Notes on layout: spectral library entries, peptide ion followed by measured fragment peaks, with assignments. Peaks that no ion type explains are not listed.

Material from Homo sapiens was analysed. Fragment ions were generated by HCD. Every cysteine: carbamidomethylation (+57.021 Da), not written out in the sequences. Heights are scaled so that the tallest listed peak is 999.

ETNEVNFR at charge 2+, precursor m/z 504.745
778.388 <813> (y6)
664.346 <503> (y5)
535.305 <999> (y4)
456.174 <108> (b4-H2O)
436.234 <884> (y3)
419.208 <90> (y3-NH3)
327.133 <203> (b3-H2O)
322.189 <246> (y2)
213.089 <202> (b2-H2O)
203.104 <123> (a2)
175.120 <247> (y1)
Probability correct: 99%

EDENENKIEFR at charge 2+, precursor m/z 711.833
1049.539 <104> (y8)
935.497 <250> (y7)
806.457 <396> (y6)
703.327 <999> (precursor-NH3++)
702.827 <645> (precursor-H2O++)
692.413 <339> (y5)
647.815 <102> (y10++ 13C)
647.315 <81> (y10++)
599.197 <113> (b5-H2O)
589.796 <468> (y9++)
581.285 <255> (y9-NH3++)
580.790 <216> (y9-H2O++)
564.319 <689> (y4)
525.281 <329> (y8++)
516.763 <111> (y8-NH3++)
470.156 <91> (b4-H2O)
468.255 <65> (y7++)
451.234 <634> (y3)
356.113 <95> (b3-H2O)
322.190 <870> (y2)
245.079 <93> (b2)
244.095 <214> (int(EN))
227.069 <254> (b2-H2O)
175.121 <501> (y1)
158.094 <88> (y1-NH3)
120.081 <37> (immonium F)
Probability correct: 99%